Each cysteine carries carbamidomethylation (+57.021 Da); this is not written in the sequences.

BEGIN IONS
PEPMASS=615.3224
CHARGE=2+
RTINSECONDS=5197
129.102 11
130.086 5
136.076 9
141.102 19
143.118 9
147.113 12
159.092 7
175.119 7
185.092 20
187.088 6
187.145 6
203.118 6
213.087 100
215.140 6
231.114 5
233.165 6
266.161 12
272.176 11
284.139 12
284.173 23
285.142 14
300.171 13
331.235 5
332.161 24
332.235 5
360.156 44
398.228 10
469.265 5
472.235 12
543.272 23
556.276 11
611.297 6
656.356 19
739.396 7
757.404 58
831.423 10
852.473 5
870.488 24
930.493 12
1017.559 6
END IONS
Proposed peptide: (+26.02)-EGFITIAGMHK, probability 90%
PTMs: an acetaldehyde adduct on the N-terminus; Calculated monoisotopic mass: 1228.6274 Da; Bonds covered: 8 of 10; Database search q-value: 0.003; Protein match: Short-chain dehydrogenase/reductase (BmSDR1, D4Q9I1); Protein positions: 27-37; Organism: Bombyx mori; Residues the ladder does not order: E1-G2, G8-M9
Peak annotations: 129.102 -> y1-H2O; 130.086 -> y1-NH3; 147.113 -> y1; 185.092 -> a2; 187.145 -> int IT-CO; 213.087 -> b2; 215.140 -> int IT; 266.161 -> y2-H2O; 284.173 -> y2; 332.161 -> a3; 360.156 -> b3; 472.235 -> y4; 543.272 -> y5; 556.276 -> b5-H2O; 656.356 -> y6; 739.396 -> y7-H2O; 757.404 -> y7; 852.473 -> y8-H2O; 870.488 -> y8; 1017.559 -> y9

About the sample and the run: The origin of the sample is Bombyx mori. Conditions of this sample: material: whole animal; time: egg, freshly laid (white); stage: egg. Proteolysis: trypsin. Tandem mass spectra were obtained on Orbitrap Exploris 480 by means of HCD fragmentation.